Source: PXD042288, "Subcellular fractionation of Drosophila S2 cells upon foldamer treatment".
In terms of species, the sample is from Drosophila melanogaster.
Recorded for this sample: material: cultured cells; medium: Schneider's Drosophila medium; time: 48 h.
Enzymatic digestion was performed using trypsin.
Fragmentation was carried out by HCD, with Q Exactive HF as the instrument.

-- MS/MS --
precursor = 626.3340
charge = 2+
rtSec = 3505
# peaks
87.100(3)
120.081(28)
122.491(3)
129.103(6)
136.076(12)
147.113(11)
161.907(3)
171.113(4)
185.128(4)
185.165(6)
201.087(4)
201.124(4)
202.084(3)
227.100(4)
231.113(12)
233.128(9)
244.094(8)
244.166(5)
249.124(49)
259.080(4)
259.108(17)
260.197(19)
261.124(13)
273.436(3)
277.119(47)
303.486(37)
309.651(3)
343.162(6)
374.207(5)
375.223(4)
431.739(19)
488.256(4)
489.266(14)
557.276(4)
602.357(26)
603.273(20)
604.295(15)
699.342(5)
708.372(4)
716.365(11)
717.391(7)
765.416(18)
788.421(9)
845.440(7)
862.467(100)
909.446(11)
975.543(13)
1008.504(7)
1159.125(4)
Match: EFLPYLNDLK - 99%
PTMs: none
Chemical formula: C60H90N12O17
Calculated monoisotopic mass: 1250.6547 Da
Precursor error: -1.0 ppm
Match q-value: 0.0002
Order not fixed by the main ion series: E1-F2
Interpreted peaks: y1 at 147.113 | y2 at 260.197 | y3 at 375.223 | y4 at 489.266 | y5 at 602.357 | y6 at 765.416 | y7 at 862.467 | y7²⁺ at 431.739 | y8 at 975.543 | b2 at 277.119 | y1-H2O at 129.103 | y6-H2O²⁺ at 374.207 | y7-NH3 at 845.440 | b2-H2O at 259.108 | a2 at 249.124 | internal-PY-CO at 233.128 | internal-PY at 261.124 | internal-LND at 343.162 | internal-PYLNDL at 716.365 | immonium F at 120.081 | immonium Y at 136.076